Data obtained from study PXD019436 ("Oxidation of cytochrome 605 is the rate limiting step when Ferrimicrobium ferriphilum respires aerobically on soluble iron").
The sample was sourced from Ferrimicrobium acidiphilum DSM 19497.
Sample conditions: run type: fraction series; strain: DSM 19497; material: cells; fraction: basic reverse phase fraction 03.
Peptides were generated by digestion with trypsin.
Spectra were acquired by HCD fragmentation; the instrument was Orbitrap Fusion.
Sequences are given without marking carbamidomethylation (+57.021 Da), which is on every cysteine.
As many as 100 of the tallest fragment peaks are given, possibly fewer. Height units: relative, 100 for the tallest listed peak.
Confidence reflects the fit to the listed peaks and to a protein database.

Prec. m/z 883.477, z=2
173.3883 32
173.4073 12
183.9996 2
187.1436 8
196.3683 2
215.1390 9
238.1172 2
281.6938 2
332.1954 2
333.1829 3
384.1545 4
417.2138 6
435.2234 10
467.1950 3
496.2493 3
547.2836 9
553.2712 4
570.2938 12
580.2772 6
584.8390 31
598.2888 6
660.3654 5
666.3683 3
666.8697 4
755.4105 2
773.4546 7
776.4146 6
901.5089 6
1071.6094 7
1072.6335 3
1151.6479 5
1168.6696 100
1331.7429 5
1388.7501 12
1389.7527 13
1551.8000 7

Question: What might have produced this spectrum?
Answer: TLYGYPGLQLLGASGQK
Certainty: near certain, 99%

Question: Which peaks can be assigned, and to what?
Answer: 332.20 y3, 547.28 y6, 660.37 y7, 773.45 y8, 901.51 y9, 1071.61 y11, 1168.67 y12, 584.84 y12++, 1331.74 y13, 666.37 y13++, 1388.75 y14, 1551.80 y15, 776.41 y15++, 215.14 b2, 435.22 b4, 598.29 b5, 1151.65 y12-NH3, 417.21 b4-H2O, 580.28 b5-H2O, 187.14 a2, 570.29 a5, 384.15 internal YGY, 666.87 y13++ M+1, 1389.75 y14 M+1

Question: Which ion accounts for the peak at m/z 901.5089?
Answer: The ion y9 gives the peak at m/z 901.5089; it corresponds to the last 9 residues (QLLGASGQK), charge 1+.

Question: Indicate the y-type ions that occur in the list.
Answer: y3, y6, y7, y8, y9, y11, y12, y13, y14 and y15.

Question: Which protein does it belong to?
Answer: DUF4232 domain-containing protein (FEAC_03240, A0A0D8FYV9), residues 105 to 121.